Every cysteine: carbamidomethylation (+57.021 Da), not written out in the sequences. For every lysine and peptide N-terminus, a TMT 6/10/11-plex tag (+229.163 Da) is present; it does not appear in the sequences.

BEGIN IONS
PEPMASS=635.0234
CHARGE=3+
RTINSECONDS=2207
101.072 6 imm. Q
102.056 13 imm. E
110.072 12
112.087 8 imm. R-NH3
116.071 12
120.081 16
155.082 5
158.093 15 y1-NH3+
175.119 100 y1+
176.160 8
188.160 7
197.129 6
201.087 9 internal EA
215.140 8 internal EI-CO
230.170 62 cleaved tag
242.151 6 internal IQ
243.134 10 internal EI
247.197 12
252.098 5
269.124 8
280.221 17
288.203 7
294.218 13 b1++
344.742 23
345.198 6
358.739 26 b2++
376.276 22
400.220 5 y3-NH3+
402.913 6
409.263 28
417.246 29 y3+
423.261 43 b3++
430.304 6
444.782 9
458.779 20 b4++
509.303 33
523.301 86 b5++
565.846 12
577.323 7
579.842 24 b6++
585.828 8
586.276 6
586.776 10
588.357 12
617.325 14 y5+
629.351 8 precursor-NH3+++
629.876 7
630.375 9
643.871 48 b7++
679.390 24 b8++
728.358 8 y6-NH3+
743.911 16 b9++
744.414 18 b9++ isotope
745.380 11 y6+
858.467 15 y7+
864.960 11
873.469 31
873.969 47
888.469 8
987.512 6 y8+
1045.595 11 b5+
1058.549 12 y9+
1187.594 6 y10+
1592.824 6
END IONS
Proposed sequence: KEEAEIQAELER
P(correct): 99%
Modifications: only the fixed ones
Intensity explained: 62%
Bonds covered: 10 of 11

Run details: The sample comes from Mus musculus. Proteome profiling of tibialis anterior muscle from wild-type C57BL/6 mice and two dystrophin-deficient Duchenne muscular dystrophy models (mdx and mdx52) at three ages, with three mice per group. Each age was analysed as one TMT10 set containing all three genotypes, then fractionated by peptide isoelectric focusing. Experimental condition: strain: C57BL/6 background; material: tibialis anterior muscle; health: mixed: healthy and Duchenne muscular dystrophy models; multiplexed genotypes: wild type, mdx, mdx52 (3 mice each); fraction: IEF fraction 39. The digest was prepared with trypsin. Instrument used: Q Exactive. Fragmentation used: HCD.